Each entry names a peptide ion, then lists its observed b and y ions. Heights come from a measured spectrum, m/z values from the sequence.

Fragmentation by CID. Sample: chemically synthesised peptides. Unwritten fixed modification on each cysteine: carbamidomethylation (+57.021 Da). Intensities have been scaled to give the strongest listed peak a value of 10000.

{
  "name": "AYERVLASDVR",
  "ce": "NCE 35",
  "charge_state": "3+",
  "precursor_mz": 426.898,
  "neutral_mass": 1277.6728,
  "peaks": [[175.119, 200, "y_1+"], [235.108, 1400, "b_2+"], [238.627, 400, "y_4++"], [274.187, 3899, "y_2+"], [310.164, 700, "b_5++"], [330.687, 700, "y_6++"], [364.150, 200, "b_3+"], [366.706, 3601, "b_6++"], [380.222, 200, "y_7++"], [389.214, 800, "y_3+"], [402.224, 2800, "b_7++"], [445.740, 400, "b_8++"], [458.272, 600, "y_8++"], [476.246, 2800, "y_4+"], [503.254, 2400, "b_9++"], [520.251, 400, "b_4+"], [522.793, 10000, "y_9++"], [547.283, 5098, "y_5+"], [604.325, 1000, "y_10++"], [619.320, 1300, "b_5+"], [660.367, 300, "y_6+"], [732.404, 1000, "b_6+"], [803.441, 300, "b_7+"]]
}

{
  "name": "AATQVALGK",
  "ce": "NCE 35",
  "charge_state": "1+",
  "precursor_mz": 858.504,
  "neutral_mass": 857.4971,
  "peaks": [[317.218, 2273, "y_3+"], [372.188, 909, "b_4+"], [388.255, 7422, "y_4+"], [471.256, 3940, "b_5+"], [487.324, 3940, "y_5+"], [542.293, 7729, "b_6+"], [615.382, 1364, "y_6+"], [655.377, 10000, "b_7+"], [712.399, 4243, "b_8+"], [716.430, 4697, "y_7+"], [787.467, 454, "y_8+"]]
}

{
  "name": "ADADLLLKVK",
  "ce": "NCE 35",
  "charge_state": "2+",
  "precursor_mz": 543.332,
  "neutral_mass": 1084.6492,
  "peaks": [[187.071, 900, "b_2+"], [246.181, 1100, "y_2+"], [258.108, 600, "b_3+"], [357.268, 1200, "y_6++"], [373.135, 1300, "b_4+"], [374.276, 1700, "y_3+"], [414.781, 1100, "y_7++"], [420.745, 300, "b_8++"], [450.300, 10000, "y_8++"], [470.279, 1100, "b_9++"], [486.219, 2100, "b_5+"], [487.360, 4800, "y_4+"], [507.813, 5601, "y_9++"], [599.304, 1700, "b_6+"], [600.444, 5000, "y_5+"], [712.388, 2400, "b_7+"], [713.528, 5601, "y_6+"], [828.555, 2300, "y_7+"], [840.483, 500, "b_8+"], [899.592, 1700, "y_8+"], [939.551, 1899, "b_9+"], [1014.619, 200, "y_9+"]]
}

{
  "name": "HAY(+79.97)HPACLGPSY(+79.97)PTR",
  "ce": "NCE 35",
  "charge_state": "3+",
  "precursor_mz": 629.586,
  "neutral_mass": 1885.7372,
  "peaks": [[209.103, 300, "b_2+"], [295.100, 200, "b_4++"], [343.626, 700, "b_5++"], [352.144, 300, "y_5++"], [373.219, 1400, "y_3+"], [379.145, 2800, "b_6++"], [400.671, 2600, "y_6++"], [429.181, 1500, "y_7++"], [452.133, 700, "b_3+"], [459.160, 6201, "b_7++"], [485.723, 300, "y_8++"], [515.702, 4600, "b_8++"], [544.213, 10000, "b_9++"], [565.739, 1000, "y_9++"], [589.192, 4099, "b_4+"], [592.739, 1200, "b_10++"], [601.257, 600, "y_10++"], [616.249, 800, "y_4+"], [649.784, 3601, "y_11++"], [686.245, 4399, "b_5+"], [703.281, 800, "y_5+"], [718.313, 200, "y_12++"], [757.282, 1600, "b_6+"], [757.770, 1100, "b_12++"], [800.334, 5801, "y_6+"], [839.828, 1400, "y_13++"], [856.820, 400, "b_14++"], [857.355, 7202, "y_7+"], [875.346, 1400, "y_14++"], [917.312, 400, "b_7+"], [970.439, 1400, "y_8+"], [1030.396, 1100, "b_8+"], [1087.418, 1400, "b_9+"], [1130.470, 700, "y_9+"], [1201.507, 100, "y_10+"], [1298.560, 100, "y_11+"]]
}

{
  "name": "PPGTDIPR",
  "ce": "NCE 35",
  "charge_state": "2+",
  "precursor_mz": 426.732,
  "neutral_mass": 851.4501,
  "peaks": [[175.119, 500, "y_1+"], [195.113, 300, "b_2+"], [252.134, 100, "b_3+"], [272.172, 500, "y_2+"], [353.182, 200, "b_4+"], [378.206, 10000, "y_7++"], [385.256, 3899, "y_3+"], [468.209, 3201, "b_5+"], [500.283, 400, "y_4+"], [581.293, 300, "b_6+"], [601.330, 500, "y_5+"], [658.352, 1700, "y_6+"], [678.346, 600, "b_7+"], [755.405, 3201, "y_7+"]]
}

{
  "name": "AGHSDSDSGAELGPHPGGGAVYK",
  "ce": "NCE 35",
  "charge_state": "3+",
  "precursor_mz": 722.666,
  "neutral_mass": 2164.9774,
  "peaks": [[266.125, 482, "b_3+"], [310.176, 602, "y_2+"], [353.157, 482, "b_4+"], [374.703, 120, "y_8++"], [409.245, 120, "y_3+"], [443.170, 361, "b_10++"], [468.184, 482, "b_5+"], [491.759, 723, "y_10++"], [507.692, 120, "b_11++"], [520.270, 1204, "y_11++"], [537.303, 241, "y_5+"], [555.216, 361, "b_6+"], [576.812, 3132, "y_12++"], [592.744, 120, "b_13++"], [594.325, 120, "y_6+"], [641.333, 482, "y_13++"], [651.346, 241, "y_7+"], [670.243, 964, "b_7+"], [676.852, 482, "y_14++"], [705.362, 1085, "y_15++"], [709.800, 1325, "b_15++"], [748.399, 5903, "y_8+"], [757.275, 241, "b_8+"], [806.392, 1085, "y_17++"], [814.296, 120, "b_9+"], [815.348, 120, "b_18++"], [843.859, 241, "b_19++"], [849.908, 3253, "y_18++"], [879.377, 843, "b_20++"], [885.458, 602, "y_9+"], [907.421, 4338, "y_19++"], [928.912, 2169, "b_21++"], [950.937, 10000, "y_20++"], [982.510, 1204, "y_10+"], [1010.443, 1807, "b_22++"], [1014.376, 1204, "b_11+"], [1019.467, 361, "y_21++"], [1039.532, 1204, "y_11+"], [1127.460, 602, "b_12+"], [1152.616, 361, "y_12+"], [1184.481, 482, "b_13+"]]
}

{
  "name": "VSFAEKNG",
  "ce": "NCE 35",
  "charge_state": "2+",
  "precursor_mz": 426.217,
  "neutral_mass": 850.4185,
  "peaks": [[187.108, 3601, "b_2+"], [190.082, 300, "y_2+"], [318.177, 800, "y_3+"], [331.679, 100, "b_6++"], [333.166, 5298, "y_6++"], [334.176, 500, "b_3+"], [376.682, 200, "y_7++"], [388.701, 1500, "b_7++"], [405.213, 2200, "b_4+"], [447.220, 2400, "y_4+"], [518.257, 4199, "y_5+"], [534.256, 500, "b_5+"], [662.351, 600, "b_6+"], [665.325, 10000, "y_6+"], [752.357, 1801, "y_7+"]]
}

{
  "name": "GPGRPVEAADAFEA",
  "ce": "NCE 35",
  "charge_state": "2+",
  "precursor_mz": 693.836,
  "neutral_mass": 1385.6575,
  "peaks": [[219.098, 300, "y_2+"], [366.166, 400, "y_3+"], [368.204, 400, "b_4+"], [437.203, 200, "y_4+"], [475.738, 400, "b_10++"], [511.257, 1100, "b_11++"], [552.230, 300, "y_5+"], [564.325, 500, "b_6+"], [584.791, 4500, "b_12++"], [588.288, 100, "y_11++"], [616.799, 100, "y_12++"], [623.267, 200, "y_6+"], [649.312, 10000, "b_13++"], [665.325, 100, "y_13++"], [764.405, 500, "b_8+"], [823.347, 200, "y_8+"], [835.442, 900, "b_9+"], [950.469, 1200, "b_10+"], [1019.468, 200, "y_10+"], [1021.506, 1600, "b_11+"], [1168.575, 1600, "b_12+"]]
}

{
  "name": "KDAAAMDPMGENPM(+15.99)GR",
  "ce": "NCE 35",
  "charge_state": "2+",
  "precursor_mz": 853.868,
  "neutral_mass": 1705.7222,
  "peaks": [[315.166, 200, "b_3+"], [386.203, 200, "b_4+"], [457.241, 300, "b_5+"], [476.229, 300, "y_4+"], [588.281, 600, "b_6+"], [590.271, 500, "y_5+"], [703.308, 7300, "b_7+"], [719.314, 200, "y_6+"], [732.307, 300, "y_14++"], [738.302, 100, "b_14++"], [776.336, 600, "y_7+"], [789.821, 800, "y_15++"], [800.361, 300, "b_8+"], [907.376, 200, "y_8+"], [931.401, 300, "b_9+"], [988.423, 100, "b_10+"], [1004.429, 10000, "y_9+"], [1117.465, 500, "b_11+"], [1119.456, 1700, "y_10+"], [1231.508, 300, "b_12+"], [1250.496, 900, "y_11+"], [1321.533, 600, "y_12+"], [1392.570, 300, "y_13+"], [1463.608, 400, "y_14+"], [1578.635, 200, "y_15+"]]
}

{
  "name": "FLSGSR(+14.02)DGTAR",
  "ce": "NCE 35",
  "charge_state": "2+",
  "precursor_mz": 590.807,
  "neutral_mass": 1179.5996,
  "peaks": [[175.119, 500, "y_1+"], [246.156, 300, "y_2+"], [261.160, 700, "b_2+"], [345.188, 100, "y_6++"], [347.204, 200, "y_3+"], [348.192, 100, "b_3+"], [388.704, 200, "y_7++"], [404.225, 8599, "y_4+"], [405.213, 900, "b_4+"], [417.215, 600, "y_8++"], [417.709, 300, "b_8++"], [460.731, 600, "y_9++"], [468.233, 300, "b_9++"], [492.245, 200, "b_5+"], [517.273, 400, "y_10++"], [519.252, 1400, "y_5+"], [662.362, 500, "b_6+"], [776.401, 100, "y_7+"], [777.389, 10000, "b_7+"], [833.422, 200, "y_8+"], [834.410, 200, "b_8+"], [920.454, 100, "y_9+"], [935.458, 300, "b_9+"], [1006.495, 2100, "b_10+"]]
}

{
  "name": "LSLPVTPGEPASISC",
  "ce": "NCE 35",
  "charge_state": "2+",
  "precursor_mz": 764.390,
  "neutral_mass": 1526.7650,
  "peaks": [[266.081, 500, "y_2+"], [314.207, 200, "b_3+"], [379.165, 1100, "y_3+"], [411.260, 300, "b_4+"], [466.197, 300, "y_4+"], [510.329, 3701, "b_5+"], [611.376, 3301, "b_6+"], [634.286, 5098, "y_6+"], [708.429, 200, "b_7+"], [820.351, 200, "y_8+"], [894.493, 5200, "b_9+"], [917.403, 8101, "y_9+"], [1018.451, 10000, "y_10+"], [1062.583, 500, "b_11+"], [1117.519, 200, "y_11+"], [1149.615, 300, "b_12+"], [1214.572, 1300, "y_12+"], [1262.699, 1500, "b_13+"], [1349.731, 200, "b_14+"]]
}